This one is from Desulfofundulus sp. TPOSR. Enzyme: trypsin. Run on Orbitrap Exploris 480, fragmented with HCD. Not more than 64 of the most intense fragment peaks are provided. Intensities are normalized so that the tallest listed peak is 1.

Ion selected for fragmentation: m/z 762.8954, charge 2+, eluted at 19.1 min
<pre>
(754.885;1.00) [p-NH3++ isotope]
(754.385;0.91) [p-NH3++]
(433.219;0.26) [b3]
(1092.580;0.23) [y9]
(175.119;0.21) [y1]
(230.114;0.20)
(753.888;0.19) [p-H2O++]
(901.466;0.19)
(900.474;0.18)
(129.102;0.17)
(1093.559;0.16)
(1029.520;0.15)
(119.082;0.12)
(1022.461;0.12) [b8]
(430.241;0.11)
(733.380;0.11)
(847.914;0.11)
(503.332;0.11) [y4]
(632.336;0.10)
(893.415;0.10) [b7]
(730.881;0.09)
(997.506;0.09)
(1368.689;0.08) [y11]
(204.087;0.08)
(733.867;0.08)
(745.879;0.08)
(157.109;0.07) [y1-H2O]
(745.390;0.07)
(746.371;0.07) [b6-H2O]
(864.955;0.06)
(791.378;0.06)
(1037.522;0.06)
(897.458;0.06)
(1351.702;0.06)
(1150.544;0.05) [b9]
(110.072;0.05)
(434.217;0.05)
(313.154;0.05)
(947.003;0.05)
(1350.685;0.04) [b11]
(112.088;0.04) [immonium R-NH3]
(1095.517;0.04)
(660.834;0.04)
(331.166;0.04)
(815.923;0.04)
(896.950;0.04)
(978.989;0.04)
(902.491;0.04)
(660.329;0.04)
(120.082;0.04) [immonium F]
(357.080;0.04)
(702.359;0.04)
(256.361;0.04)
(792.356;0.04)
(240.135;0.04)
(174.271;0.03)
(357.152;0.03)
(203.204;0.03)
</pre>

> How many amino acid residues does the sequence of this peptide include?
Peptide length = 12 residues.

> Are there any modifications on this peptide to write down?
None.

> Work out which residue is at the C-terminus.
Arginine [R].

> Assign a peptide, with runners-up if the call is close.
RFEPSFEEKLSR (almost certain, 99%)

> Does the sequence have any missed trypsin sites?
The number of missed sites is 2: after R1 and K9.